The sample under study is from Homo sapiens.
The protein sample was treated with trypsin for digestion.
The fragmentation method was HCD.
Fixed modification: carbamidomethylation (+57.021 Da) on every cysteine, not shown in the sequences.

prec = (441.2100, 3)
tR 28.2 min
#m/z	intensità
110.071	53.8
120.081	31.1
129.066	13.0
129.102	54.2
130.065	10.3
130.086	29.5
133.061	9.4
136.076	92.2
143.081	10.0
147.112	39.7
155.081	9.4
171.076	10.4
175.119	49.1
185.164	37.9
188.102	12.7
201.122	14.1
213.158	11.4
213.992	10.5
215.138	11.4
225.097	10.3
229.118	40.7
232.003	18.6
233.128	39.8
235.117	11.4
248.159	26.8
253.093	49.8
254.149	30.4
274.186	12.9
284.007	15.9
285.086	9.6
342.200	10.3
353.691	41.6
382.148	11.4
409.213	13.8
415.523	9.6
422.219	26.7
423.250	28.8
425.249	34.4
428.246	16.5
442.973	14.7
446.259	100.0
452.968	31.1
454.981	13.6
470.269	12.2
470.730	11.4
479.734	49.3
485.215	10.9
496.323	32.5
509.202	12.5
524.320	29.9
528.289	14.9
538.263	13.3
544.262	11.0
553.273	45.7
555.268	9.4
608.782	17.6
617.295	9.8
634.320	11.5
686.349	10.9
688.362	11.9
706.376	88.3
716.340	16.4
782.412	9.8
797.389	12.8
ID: NTFDHPYPTTK via the M+1 peak (fair); N[+0.9840]TFDHPYPTTK (speculative)
Protein: DDB1- and CUL4-associated factor 7 (DCAF7, P61962) | Protein's organism: Homo sapiens | Precursor neutral mass: 1320.608 Da (M+1 peak)
Annotation (best match): y4 = 446.259, Imm-Y = 136.076, y6 = 706.376, y1-18 = 129.102, Imm-H = 110.071, internal DH = 253.093, y8^2 = 479.734, y9^2 = 553.273, y6^2 = 353.691, y1 = 147.112, Imm-F = 120.081, y1-17 = 130.086, y2 = 248.159, y7^2 = 422.219, y4-18 = 428.246, a2 = 188.102, y6-18 = 688.362, y8-18^2 = 470.730, internal HP = 235.117, y9-18^2 = 544.262, internal DH-28 = 225.097